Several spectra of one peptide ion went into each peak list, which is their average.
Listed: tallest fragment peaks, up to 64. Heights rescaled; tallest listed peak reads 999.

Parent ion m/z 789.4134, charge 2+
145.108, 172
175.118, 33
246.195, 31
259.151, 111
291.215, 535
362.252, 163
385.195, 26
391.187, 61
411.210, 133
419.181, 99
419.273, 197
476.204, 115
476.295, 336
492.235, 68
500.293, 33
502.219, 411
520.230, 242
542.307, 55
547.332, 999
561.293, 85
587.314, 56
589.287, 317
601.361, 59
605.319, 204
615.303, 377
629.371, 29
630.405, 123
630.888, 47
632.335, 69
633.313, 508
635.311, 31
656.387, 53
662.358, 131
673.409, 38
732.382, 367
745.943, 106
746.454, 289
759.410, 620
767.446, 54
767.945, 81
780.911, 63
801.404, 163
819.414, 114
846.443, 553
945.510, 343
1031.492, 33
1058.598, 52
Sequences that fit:
1) [+144.1021]-NC[+57.0215]TIVSPDAGGAK[+144.1021] (secure, 99%)
Formula: C60[13C]6H112N18[15N]2O22S
Calculated mass: 1576.8123 Da
Bonds covered: 12 of 12
Stretches of unproven order: none
What each peak is:
145.108, 172 [intact tag]
175.118, 33 [?]
246.195, 31 [?]
259.151, 111 [b1+]
291.215, 535 [y1+]
362.252, 163 [y2+]
385.195, 26 [?]
391.187, 61 [a2+]
411.210, 133 [?]
419.181, 99 [b2+]
419.273, 197 [y3+]
476.204, 115 [?]
476.295, 336 [y4+]
492.235, 68 [a3+]
500.293, 33 [?]
502.219, 411 [b3-H2O+]
520.230, 242 [b3+]
542.307, 55 [?]
547.332, 999 [y5+]
561.293, 85 [?]
587.314, 56 [?]
589.287, 317 [?]
601.361, 59 [?]
605.319, 204 [a4+]
615.303, 377 [b4-H2O+]
629.371, 29 [?]
630.405, 123 [?]
630.888, 47 [?]
632.335, 69 [?]
633.313, 508 [b4+]
635.311, 31 [?]
656.387, 53 [?]
662.358, 131 [y6+]
673.409, 38 [?]
732.382, 367 [b5+]
745.943, 106 [?]
746.454, 289 [?]
759.410, 620 [y7+]
767.446, 54 [?]
767.945, 81 [?]
780.911, 63 [?]
801.404, 163 [b6-H2O+]
819.414, 114 [b6+]
846.443, 553 [y8+]
945.510, 343 [y9+]
1031.492, 33 [b8+]
1058.598, 52 [y10+]

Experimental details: The origin of the sample is Plasmodium falciparum. For these spectra the fragmentation method was HCD.